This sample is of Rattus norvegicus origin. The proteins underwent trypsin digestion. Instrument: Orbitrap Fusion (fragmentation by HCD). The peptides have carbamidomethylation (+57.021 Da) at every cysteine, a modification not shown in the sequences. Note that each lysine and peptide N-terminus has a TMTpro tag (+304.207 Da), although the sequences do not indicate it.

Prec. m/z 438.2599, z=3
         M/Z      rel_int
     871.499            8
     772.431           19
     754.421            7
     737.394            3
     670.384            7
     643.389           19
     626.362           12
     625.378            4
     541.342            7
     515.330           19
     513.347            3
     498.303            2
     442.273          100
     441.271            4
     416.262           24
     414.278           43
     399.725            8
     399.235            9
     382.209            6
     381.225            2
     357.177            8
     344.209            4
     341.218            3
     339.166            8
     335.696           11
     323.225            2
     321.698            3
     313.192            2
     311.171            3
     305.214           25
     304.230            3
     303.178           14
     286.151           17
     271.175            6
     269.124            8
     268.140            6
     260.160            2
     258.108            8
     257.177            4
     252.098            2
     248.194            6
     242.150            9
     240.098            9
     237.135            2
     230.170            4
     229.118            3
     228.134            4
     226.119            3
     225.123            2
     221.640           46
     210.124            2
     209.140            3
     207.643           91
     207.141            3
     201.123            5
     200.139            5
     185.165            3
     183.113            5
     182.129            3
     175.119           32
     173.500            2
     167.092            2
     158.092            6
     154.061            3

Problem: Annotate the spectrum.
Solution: 175.119: y1 +R, 303.178: y2 +Q, 416.262: y3 +L, 515.330: y4 +V, 643.389: y5 +Q, 772.431: y6 +E, 871.499: y7 +V, 442.273: b1 +H, 221.640: b1^2, 541.342: b2 +V, 271.175: b2^2, 670.384: b3 +E, 335.696: b3^2, 399.725: b4^2 +Q, 158.092: y1-17, 286.151: y2-17, 399.235: y3-17, 498.303: y4-17, 626.362: y5-17, 754.421: y6-18, 414.278: a1, 513.347: a2, 200.139: int. QV-28, 201.123: int. VE-28, 228.134: int. QV, 229.118: int. VE, 240.098: int. EQ-18, 242.150: int. LQ, 258.108: int. EQ, 339.166: int. VEQ-18, 341.218: int. QVL, 357.177: int. VEQ, 305.214: cleaved tag

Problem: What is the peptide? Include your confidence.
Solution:
- HVEQVLQR (prob. 99%)